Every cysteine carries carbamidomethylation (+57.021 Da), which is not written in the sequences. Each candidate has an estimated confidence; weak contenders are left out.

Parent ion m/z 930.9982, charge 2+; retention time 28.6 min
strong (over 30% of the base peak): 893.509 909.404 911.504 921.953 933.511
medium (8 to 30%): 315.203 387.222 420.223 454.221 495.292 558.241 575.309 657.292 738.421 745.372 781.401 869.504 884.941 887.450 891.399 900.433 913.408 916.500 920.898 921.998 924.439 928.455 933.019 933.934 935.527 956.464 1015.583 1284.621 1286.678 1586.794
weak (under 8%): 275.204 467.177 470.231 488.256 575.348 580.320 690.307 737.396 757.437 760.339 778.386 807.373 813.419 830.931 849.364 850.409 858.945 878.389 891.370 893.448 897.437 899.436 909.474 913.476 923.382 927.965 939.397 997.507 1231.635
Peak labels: y2 275.204; y6 575.309; y9 916.500; y10 1015.583; y12 1231.635; y15++ 781.401; y16++ 830.931; b4 387.222; b7 745.372; b12 1286.678; b16 1586.794; b9-NH3 928.455; prec-H2O++ 921.998
Plausible peptides:
* VTVSKDDTVILDGAGDKK 99%
Mass error: -1.2 ppm; Matched intensity: 19%; Bonds covered: 9 of 17; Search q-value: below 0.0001; Observed mass: 1859.982 Da; Residues whose order the peaks leave open: V1-T2, K5-D6, I10-D12, G13-D16

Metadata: Sample: Arabidopsis thaliana. Protease: trypsin. Instrument of acquisition: maXis.